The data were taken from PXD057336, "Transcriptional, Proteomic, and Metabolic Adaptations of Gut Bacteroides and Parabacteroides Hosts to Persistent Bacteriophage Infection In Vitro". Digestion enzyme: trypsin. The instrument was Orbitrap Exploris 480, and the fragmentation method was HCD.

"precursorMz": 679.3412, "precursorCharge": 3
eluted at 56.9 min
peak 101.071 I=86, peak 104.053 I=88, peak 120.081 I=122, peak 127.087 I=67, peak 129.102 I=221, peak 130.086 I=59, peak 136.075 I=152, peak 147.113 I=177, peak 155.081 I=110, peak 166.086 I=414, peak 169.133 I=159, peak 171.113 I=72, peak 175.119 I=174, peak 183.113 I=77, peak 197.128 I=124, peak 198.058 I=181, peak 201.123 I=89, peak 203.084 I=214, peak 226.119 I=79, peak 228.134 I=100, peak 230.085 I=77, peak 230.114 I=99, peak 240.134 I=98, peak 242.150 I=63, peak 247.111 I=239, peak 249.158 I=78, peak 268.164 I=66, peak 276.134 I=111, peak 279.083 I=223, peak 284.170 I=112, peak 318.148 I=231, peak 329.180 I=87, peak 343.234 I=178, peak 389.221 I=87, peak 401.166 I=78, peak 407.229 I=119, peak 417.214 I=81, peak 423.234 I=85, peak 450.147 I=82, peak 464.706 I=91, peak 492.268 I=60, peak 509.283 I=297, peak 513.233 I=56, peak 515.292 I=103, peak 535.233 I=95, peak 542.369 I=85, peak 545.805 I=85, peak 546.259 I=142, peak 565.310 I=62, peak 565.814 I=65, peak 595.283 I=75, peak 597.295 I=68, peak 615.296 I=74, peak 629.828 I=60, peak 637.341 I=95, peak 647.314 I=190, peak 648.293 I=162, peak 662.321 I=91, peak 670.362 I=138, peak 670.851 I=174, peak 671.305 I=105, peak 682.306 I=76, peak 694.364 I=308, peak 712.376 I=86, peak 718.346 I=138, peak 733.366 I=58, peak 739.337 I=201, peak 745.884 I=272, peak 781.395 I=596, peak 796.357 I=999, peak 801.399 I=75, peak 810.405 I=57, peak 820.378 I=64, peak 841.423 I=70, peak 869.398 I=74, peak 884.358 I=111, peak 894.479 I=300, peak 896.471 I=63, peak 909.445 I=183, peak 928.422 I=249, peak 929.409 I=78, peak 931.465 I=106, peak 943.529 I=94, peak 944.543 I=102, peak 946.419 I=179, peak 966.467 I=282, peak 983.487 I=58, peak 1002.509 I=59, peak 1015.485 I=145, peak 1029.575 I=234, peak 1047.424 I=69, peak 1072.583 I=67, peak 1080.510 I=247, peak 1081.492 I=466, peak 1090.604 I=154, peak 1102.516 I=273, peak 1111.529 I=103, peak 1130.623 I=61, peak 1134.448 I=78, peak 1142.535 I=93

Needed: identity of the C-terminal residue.
Lysine [K].

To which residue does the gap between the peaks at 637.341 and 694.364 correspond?
Observed difference: 57.023. Matching residue: glycine (G). Residue mass: 57.021.

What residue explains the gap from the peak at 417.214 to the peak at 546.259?
The step is 129.045; glutamate (E) has residue mass 129.043 and matches it.

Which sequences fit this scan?
1. VM(ox)AVEPTDSPVLSGGAPGAHK - 99%

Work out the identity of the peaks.
147.113 [y1] | 284.170 [y2] | 509.283 [y5] | 637.341 [y7] | 694.364 [y8] | 781.395 [y9] | 894.479 [y10] | 1090.604 [y12] | 545.805 [y12^2+] | 745.884 [y16^2+] | 810.405 [y17^2+] | 247.111 [b2] | 318.148 [b3] | 417.214 [b4] | 546.259 [b5] | 946.419 [b9] | 1142.535 [b11] | 129.102 [y1-18] | 130.086 [y1-17] | 1072.583 [y12-18] | 801.399 [y17-18^2+] | 183.113 [b2-64] | 389.221 [a4] | 226.119 [internal GAP] | 401.166 [internal PTDS] | 104.053 [imm(M)]

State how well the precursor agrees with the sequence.
The theoretical value, m/z 679.3421, yields a relative error of -1.3 ppm.

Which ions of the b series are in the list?
b2, b3, b4, b5, b9 and b11.

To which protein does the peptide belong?
Cysteine synthase (cysK, A0A412P770, Bacteroides intestinalis), residues 202 to 222.

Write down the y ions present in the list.
y1, y2, y5, y7, y8, y9, y10, y12, y16 and y17.